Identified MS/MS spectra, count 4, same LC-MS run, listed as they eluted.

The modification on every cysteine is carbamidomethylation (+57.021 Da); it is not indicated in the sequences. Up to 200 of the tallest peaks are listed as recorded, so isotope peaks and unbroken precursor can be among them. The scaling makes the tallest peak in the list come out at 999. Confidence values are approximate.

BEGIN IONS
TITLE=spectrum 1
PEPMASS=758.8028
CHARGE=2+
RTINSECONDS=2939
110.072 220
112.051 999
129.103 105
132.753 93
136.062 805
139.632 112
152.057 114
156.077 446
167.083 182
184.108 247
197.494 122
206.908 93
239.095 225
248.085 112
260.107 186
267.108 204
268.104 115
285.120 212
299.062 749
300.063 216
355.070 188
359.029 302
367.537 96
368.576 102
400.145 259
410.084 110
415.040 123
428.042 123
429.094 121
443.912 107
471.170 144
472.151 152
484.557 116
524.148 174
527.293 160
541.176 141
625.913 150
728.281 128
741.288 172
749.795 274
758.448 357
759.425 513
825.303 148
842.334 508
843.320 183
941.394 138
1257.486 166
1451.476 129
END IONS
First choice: QMNDSVNNDVDEH (secure)
Mods: none
Theoretical neutral mass: 1515.5896 Da
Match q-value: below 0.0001
What each peak is: 156.077 is y1 +H; 285.120 is y2 +E; 400.145 is y3 +D; 728.281 is y6 +NDV; 842.334 is y7 +N; 941.394 is y8 +V; 1257.486 is y11 +NDS; 260.107 is b2 +QM; 267.108 is y2-H2O; 825.303 is y7-NH3; 471.170 is b4-H2O; 472.151 is b4-NH3; 749.795 is prec-H2O++; 110.072 is immonium H

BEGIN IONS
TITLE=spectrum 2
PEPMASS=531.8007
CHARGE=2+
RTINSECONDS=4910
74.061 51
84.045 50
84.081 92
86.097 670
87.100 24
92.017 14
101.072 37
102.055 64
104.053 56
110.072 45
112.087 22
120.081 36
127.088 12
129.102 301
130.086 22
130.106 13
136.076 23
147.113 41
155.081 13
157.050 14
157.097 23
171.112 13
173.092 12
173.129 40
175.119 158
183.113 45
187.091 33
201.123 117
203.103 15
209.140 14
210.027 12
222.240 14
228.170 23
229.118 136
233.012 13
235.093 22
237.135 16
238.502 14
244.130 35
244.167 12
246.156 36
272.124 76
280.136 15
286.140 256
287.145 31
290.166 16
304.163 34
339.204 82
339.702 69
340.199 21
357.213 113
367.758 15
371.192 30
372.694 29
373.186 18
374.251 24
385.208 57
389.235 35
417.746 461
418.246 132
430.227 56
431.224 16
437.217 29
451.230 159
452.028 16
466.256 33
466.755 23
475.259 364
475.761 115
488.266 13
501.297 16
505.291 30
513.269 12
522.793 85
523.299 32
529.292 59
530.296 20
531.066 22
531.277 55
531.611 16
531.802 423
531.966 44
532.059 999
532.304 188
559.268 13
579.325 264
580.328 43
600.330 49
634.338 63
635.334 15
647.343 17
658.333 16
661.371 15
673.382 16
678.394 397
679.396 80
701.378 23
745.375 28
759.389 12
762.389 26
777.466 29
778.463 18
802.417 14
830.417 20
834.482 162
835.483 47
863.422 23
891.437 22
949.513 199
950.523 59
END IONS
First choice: IDGVVKFER (secure)
Mods: none
Theoretical neutral mass: 1061.5869 Da
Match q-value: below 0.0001
Protein: Large ribosomal subunit protein bL27 (rpmA, Q931Q3)
Location: 71-79
What each peak is: 175.119 is y1 +R; 304.163 is y2 +E; 451.230 is y3 +F; 579.325 is y4 +K; 290.166 is y4++; 678.394 is y5 +V; 777.466 is y6 +V; 389.235 is y6++; 834.482 is y7 +G; 417.746 is y7++; 949.513 is y8 +D; 475.259 is y8++; 229.118 is b2 +ID; 286.140 is b3 +G; 385.208 is b4 +V; 661.371 is y5-NH3; 466.256 is y8-H2O++; 201.123 is a2; 357.213 is a4; 522.793 is prec-H2O++; 531.802 is prec++; 129.102 is internal GV-CO; 157.097 is internal GV; 228.170 is internal VK; 272.124 is internal DGV; 371.192 is internal DGVV; 84.045 is immonium E-H2O; 84.081 is immonium K-NH3; 86.097 is immonium L/I; 102.055 is immonium E; 112.087 is immonium R-NH3; 120.081 is immonium F; 87.100 is immonium L/I iso1; 130.106 is internal GV-CO iso1; 287.145 is b3 iso1; 418.246 is y7++ iso1; 466.755 is y8-H2O++ iso1; 475.761 is y8++ iso1; 523.299 is prec-H2O++ iso1; 532.304 is prec++ iso1; 580.328 is y4 iso1; 679.396 is y5 iso1; 778.463 is y6 iso1; 835.483 is y7 iso1; 950.523 is y8 iso1

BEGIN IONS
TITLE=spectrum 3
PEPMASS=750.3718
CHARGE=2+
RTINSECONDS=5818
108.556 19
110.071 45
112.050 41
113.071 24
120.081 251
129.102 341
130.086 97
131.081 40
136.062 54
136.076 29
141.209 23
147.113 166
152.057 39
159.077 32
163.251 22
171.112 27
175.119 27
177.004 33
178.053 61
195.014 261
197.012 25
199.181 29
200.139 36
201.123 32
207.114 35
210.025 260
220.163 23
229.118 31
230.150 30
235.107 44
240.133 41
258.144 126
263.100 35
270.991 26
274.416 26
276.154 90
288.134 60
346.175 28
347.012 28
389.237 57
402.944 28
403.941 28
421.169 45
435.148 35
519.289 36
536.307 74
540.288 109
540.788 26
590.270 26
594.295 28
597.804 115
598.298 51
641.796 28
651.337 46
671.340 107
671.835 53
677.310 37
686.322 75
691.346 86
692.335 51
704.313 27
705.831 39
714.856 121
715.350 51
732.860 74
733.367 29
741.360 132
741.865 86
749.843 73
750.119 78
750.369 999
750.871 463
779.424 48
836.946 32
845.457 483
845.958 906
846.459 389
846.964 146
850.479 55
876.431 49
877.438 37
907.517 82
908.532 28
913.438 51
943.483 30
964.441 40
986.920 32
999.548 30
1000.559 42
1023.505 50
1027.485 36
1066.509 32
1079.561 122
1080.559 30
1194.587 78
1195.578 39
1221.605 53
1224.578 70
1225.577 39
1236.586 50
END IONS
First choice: ASFDGDKKDFLEK (secure)
Mods: none
Theoretical neutral mass: 1498.7304 Da
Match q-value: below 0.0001
Protein: 6-phosphogluconate dehydrogenase, decarboxylating (gnd, Q931R3)
Location: 307-319
What each peak is: 147.113 is y1 +K; 276.154 is y2 +E; 389.237 is y3 +L; 536.307 is y4 +F; 651.337 is y5 +D; 779.424 is y6 +K; 907.517 is y7 +K; 1079.561 is y9 +GD; 540.288 is y9++; 1194.587 is y10 +D; 597.804 is y10++; 671.340 is y11++ +F; 714.856 is y12++ +S; 159.077 is b2 +AS; 421.169 is b4 +FD; 964.441 is b9; 1224.578 is b11 +FL; 677.310 is b12++ +E; 129.102 is y1-H2O; 130.086 is y1-NH3; 258.144 is y2-H2O; 519.289 is y4-NH3; 705.831 is y12-H2O++; 288.134 is b3-H2O; 131.081 is a2; 741.360 is prec-H2O++; 750.369 is prec++; 435.148 is internal FDGD; 120.081 is immonium F; 540.788 is y9++ iso1; 741.865 is prec-H2O++ iso1; 750.871 is prec++ iso1; 1080.559 is y9 iso1; 1225.577 is b11 iso1

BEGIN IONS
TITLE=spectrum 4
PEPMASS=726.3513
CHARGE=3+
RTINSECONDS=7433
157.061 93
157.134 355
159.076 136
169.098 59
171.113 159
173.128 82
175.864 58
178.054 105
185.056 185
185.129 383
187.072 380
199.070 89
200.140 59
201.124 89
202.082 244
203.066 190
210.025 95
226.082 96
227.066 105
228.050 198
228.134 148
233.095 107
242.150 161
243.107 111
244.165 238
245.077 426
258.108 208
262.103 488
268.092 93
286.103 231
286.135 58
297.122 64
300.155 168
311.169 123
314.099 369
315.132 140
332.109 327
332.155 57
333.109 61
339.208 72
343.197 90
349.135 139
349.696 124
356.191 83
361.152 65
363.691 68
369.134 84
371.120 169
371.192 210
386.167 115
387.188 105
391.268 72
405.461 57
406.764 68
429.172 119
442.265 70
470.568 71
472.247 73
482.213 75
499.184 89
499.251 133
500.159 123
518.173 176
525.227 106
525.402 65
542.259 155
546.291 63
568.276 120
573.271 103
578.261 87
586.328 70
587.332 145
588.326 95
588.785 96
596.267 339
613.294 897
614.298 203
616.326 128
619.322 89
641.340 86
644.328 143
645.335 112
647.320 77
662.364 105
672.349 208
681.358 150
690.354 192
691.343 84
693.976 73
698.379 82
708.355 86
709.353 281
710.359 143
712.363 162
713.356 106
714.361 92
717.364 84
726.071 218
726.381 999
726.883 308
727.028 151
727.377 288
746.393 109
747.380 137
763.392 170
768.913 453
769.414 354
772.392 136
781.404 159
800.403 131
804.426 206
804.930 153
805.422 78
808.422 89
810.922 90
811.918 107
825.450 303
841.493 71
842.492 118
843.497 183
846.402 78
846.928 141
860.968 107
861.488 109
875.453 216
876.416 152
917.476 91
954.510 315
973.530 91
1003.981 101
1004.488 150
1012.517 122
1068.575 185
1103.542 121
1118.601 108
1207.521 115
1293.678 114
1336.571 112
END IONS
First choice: IAGEQNIVQTMKETVGESNE (probable)
Mods: none
Theoretical neutral mass: 2176.0318 Da
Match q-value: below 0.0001
Protein: Phosphate acyltransferase (plsX, P65738)
Location: 309-328
What each peak is: 262.103 is y2 +NE; 349.135 is y3 +S; 185.129 is b2 +IA; 242.150 is b3 +G; 371.192 is b4 +E; 499.251 is b5 +Q; 613.294 is b6 +N; 825.450 is b8 +IV; 772.392 is b14++; 245.077 is y2-NH3; 332.109 is y3-NH3; 518.173 is y5-NH3; 1207.521 is y11-NH3; 596.267 is b6-NH3; 709.353 is b7-NH3; 808.422 is b8-NH3; 713.356 is b13-NH3++; 763.392 is b14-H2O++; 157.134 is a2; 343.197 is a4; 258.108 is internal AGE; 297.122 is internal GEQ-H2O; 315.132 is internal GEQ; 356.191 is internal QNI; 361.152 is internal QTM; 386.167 is internal AGEQ; 387.188 is internal ETVG; 429.172 is internal GEQN; 442.265 is internal IVQT; 333.109 is y3-NH3 iso1; 614.298 is b6 iso1; 710.359 is b7-NH3 iso1

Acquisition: The sample was sourced from Staphylococcus aureus. Experimental condition: material: cytoplasmic proteins; method: label-free nanoLC-MS/MS. The peptides come from proteins digested with trypsin.